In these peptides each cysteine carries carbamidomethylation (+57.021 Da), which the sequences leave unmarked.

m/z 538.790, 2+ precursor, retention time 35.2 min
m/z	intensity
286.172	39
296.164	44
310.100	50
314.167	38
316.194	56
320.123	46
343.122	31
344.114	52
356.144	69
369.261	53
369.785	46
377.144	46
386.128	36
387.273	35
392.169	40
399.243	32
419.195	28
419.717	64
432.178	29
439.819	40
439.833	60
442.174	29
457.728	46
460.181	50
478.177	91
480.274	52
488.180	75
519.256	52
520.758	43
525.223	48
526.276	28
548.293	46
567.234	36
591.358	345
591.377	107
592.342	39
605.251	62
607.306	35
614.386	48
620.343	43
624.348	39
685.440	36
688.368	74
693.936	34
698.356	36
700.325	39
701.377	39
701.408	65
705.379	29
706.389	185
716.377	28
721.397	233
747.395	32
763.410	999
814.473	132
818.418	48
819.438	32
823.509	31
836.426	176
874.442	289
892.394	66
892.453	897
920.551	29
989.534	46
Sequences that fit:
#1 ALEGDGFVLR [99%]
Calculated monoisotopic mass: 1075.5662 Da | Explained intensity: 54% | Bonds covered: 5 of 9 | Measured neutral mass: 1075.565 Da | Order taken from the database: A1-L2, G6-F7, V8-R10
Explained peaks:
763.41	y_7
892.45	y_8
591.36	y_5
874.44	y_8-H2O
706.39	y_6
688.37	y_6-H2O
369.26	y_3-H2O
525.22	b_6-H2O
320.12	internal DGF
377.14	internal GDGF
296.16	b_3-H2O
286.17	a_3
314.17	b_3
387.27	y_3
419.20	internal DGFV

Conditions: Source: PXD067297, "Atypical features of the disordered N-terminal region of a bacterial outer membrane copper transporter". In terms of species, the sample is from Caulobacter vibrioides NA1000. The proteins had been digested by trypsin. Spectrometer: timsTOF Pro.